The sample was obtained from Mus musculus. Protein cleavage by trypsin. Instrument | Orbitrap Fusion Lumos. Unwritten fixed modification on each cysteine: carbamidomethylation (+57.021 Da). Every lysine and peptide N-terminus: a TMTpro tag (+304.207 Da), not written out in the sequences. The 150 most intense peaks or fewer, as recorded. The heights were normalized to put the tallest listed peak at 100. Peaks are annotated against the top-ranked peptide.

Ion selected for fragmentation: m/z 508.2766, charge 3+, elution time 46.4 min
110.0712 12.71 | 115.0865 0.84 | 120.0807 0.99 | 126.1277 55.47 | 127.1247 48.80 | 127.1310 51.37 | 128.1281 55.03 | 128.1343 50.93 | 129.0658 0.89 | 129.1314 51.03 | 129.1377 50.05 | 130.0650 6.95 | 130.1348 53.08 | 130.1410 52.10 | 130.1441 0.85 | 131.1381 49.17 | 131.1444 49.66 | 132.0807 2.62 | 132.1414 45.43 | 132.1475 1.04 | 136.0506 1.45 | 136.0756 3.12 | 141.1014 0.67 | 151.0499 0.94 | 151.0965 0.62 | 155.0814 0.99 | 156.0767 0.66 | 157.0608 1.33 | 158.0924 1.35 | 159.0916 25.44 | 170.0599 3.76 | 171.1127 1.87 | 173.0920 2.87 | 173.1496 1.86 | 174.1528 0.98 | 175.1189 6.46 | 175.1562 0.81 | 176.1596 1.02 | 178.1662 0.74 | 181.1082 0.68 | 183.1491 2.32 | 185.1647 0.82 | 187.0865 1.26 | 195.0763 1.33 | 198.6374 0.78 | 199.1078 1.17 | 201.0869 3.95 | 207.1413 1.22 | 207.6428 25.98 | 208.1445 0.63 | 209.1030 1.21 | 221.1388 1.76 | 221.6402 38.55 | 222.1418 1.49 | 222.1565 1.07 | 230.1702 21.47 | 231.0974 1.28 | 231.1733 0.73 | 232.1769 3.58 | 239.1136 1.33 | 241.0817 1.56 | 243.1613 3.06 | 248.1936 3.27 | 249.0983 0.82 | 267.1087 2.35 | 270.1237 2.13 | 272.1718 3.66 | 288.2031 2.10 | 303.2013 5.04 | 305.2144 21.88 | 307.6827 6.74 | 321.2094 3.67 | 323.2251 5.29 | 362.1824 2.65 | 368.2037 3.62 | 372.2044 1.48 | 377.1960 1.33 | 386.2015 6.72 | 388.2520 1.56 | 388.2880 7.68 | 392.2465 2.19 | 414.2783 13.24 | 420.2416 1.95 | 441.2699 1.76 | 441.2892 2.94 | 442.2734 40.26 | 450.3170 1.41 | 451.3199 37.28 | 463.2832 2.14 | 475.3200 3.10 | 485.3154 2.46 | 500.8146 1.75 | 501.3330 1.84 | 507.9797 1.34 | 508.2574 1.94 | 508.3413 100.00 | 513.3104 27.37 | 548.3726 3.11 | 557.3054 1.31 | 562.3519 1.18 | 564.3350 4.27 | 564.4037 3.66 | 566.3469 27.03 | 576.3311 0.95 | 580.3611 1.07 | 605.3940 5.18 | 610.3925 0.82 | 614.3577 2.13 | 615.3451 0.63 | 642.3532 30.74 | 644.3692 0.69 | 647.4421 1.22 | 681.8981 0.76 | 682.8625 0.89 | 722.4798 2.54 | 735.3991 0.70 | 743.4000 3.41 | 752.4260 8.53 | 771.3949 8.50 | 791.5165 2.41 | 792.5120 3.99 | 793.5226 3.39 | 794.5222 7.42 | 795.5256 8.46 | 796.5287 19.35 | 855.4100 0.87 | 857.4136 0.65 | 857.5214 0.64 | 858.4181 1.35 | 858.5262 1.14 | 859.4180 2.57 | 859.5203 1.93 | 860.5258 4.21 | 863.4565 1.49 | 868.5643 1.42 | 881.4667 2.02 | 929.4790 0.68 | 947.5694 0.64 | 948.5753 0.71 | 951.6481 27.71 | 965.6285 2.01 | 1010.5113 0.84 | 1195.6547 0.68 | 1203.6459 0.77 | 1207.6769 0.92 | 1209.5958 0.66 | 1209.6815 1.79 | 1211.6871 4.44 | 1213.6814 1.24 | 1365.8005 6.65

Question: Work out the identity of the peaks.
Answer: y1 +K (451.3199) | y2 +D (566.3469) | y3 +W (752.4260) | y4 +E (881.4667) | y5 +E (1010.5113) | b1 +H (442.2734) | b1²⁺ (221.6402) | b2 +A (513.3104) | b3 +E (642.3532) | b4 +E (771.3949) | b4²⁺ (386.2015) | y3-NH3 (735.3991) | y3-NH3²⁺ (368.2037) | y4-H2O (863.4565) | b4-H2O²⁺ (377.1960) | a1 (414.2783) | a2 (485.3154) | a3 (614.3577) | a4 (743.4000) | int(AE-CO) (173.0920) | int(AE) (201.0869) | imm(H) (110.0712) | imm(W) (159.0916) | cleaved tag (305.2144) | tag reporter (126.1277) | tag reporter (127.1247) | tag reporter (127.1310) | tag reporter (128.1281) | tag reporter (128.1343) | tag reporter (129.1314) | tag reporter (129.1377) | tag reporter (130.1348) | tag reporter (130.1410) | tag reporter (130.1441) | tag reporter (131.1381) | tag reporter (131.1444) | tag reporter (132.1414) | tag reporter (132.1475) | b1²⁺ isotope (222.1418)

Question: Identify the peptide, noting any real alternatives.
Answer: HAEEWDK
Probability: 99%

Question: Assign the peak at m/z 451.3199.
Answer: The peak at m/z 451.3199 belongs to y1, i.e. the last residue (K), charge 1+.

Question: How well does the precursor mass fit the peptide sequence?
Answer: The calculated m/z equals 508.2764; accordingly, the error equals +0.4 ppm.

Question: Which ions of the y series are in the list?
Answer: y1, y2, y3, y4 and y5.

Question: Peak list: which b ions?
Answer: b1, b2, b3 and b4.